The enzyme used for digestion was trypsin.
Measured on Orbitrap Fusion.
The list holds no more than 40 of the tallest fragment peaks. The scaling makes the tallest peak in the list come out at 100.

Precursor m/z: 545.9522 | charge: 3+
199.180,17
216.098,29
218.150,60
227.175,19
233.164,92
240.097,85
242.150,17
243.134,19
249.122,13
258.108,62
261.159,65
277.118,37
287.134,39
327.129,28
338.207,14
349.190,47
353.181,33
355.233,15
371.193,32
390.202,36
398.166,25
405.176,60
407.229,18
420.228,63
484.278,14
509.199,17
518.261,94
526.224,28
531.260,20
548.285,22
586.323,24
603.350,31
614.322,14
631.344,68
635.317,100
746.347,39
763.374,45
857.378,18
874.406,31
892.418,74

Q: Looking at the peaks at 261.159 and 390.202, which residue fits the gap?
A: Here the gap is 129.043, a match for glutamate (E) with its residue mass of 129.043.

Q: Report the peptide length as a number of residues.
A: 14 residues long.

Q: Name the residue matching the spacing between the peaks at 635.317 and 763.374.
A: A residue mass of 128.059, that of glutamine (Q), matches the observed gap of 128.057.

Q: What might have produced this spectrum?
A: {"LFEQLIEQSQAMAK": "99%"}

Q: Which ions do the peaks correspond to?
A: 199.180 = internal LI-CO, 216.098 = internal QS, 218.150 = y2, 227.175 = internal LI, 233.164 = a2, 240.097 = internal EQ-H2O, 242.150 = internal QL, 243.134 = internal IE, 249.122 = internal FE-CO, 258.108 = internal EQ, 261.159 = b2, 277.118 = internal FE, 287.134 = internal SQA, 349.190 = y3, 353.181 = internal EQL-H2O, 355.233 = internal QLI, 371.193 = internal EQL, 390.202 = b3, 405.176 = internal FEQ, 420.228 = y4, 484.278 = internal EQLI, 518.261 = b4, 531.260 = y5-NH3, 548.285 = y5, 603.350 = a5, 614.322 = b5-NH3, 631.344 = b5, 635.317 = y6, 746.347 = y7-NH3, 763.374 = y7, 874.406 = y8-H2O, 892.418 = y8

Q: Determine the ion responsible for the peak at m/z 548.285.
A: m/z 548.285, ion y5, the last 5 residues (QAMAK), charge 1+.

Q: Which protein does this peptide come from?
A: 4-carboxymuconolactone decarboxylase, putative (SPO2768, Q5LPT1, Ruegeria pomeroyi), residues 7 to 20.

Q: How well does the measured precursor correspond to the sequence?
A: From the calculated m/z, 545.9519, an error of +0.6 ppm follows.